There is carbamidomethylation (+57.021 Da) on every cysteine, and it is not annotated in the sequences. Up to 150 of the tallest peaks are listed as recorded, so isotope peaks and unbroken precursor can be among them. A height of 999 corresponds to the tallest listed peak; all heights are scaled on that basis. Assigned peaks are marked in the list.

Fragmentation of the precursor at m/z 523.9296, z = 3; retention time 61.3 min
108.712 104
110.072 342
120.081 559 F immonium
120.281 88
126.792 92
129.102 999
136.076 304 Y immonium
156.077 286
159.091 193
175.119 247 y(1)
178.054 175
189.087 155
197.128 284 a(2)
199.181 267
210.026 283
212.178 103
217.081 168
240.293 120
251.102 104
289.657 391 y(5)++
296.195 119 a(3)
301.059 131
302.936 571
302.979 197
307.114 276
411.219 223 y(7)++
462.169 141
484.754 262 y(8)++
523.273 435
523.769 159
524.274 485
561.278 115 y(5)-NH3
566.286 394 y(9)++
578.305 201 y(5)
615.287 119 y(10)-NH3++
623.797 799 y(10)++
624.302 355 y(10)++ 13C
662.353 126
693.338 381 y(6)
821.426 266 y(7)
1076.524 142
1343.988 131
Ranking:
  (pyro)-QLVDYFKDSGMKR: 99%
Mods: cyclisation to pyroglutamate on the N-terminus
Formula: C70H108N18O21S
Calculated mass: 1568.7657 Da
Precursor mass error: +0.8 ppm
Intensity explained: 44%
Bonds covered: 7 of 12
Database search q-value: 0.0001
Protein match: FERM, ARHGEF and pleckstrin domain-containing protein 2 (FARP2, O94887)
Precursor neutral mass: 1568.767 Da
Residues the ladder does not order: Q1-V3, S9-K12

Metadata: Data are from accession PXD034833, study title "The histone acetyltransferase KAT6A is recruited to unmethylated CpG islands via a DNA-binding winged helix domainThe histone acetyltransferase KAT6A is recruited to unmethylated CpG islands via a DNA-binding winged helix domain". In terms of species, the sample is from Homo sapiens. Sample details: strain: HEK293; material: cells; extract: FLAG immunoprecipitation. Cleavage enzyme: trypsin. MS2 spectra: HCD, acquired on Q Exactive HF.